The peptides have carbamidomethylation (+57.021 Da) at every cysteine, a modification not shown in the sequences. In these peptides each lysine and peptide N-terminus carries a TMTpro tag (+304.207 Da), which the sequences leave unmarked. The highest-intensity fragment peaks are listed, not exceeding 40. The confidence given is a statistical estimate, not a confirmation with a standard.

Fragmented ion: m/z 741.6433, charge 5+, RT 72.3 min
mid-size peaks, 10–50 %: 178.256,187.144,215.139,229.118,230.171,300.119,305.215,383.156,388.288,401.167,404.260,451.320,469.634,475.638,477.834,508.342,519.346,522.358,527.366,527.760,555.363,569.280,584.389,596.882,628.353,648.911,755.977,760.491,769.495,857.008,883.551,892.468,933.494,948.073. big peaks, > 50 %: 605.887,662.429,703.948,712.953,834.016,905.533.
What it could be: {"TLTGKTITLEVEPSDTIENVKAK": "firm"}
Precursor mass error: +1.0 ppm
Cleavages seen: 17 of 22
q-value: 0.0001
Observed mass: 3703.180 Da
Peaks accounted for: b10^2 834.016; b6^2 605.887; y11^2 905.533; b7^2 662.429; b8^2 712.953; b8-H2O^2 703.948; y6^2 648.911; b5^2 555.363; y1 451.320; b12^2 948.073; y3^2 477.834; b9^2 769.495; y2 522.358; y5^2 584.389; b11^2 883.551; b6-H2O^2 596.882; cleaved tag 305.215; int. LT-CO 187.144; y8^2 755.977; int. PSD 300.119; int. LT 215.139; b2 519.346; int. PSDT 401.167; y10^2 857.008; y4^2 527.366; int. EV 229.118; b9-H2O^2 760.491

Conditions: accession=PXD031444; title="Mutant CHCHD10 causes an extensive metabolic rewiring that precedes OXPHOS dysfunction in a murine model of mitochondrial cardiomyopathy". Taxon: Mus musculus. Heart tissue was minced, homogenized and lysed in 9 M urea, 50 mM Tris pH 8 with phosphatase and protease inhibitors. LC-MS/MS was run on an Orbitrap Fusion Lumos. Sample details: material: heart. The peptides come from proteins digested with trypsin. How were the spectra acquired? On Orbitrap Fusion Lumos, using HCD.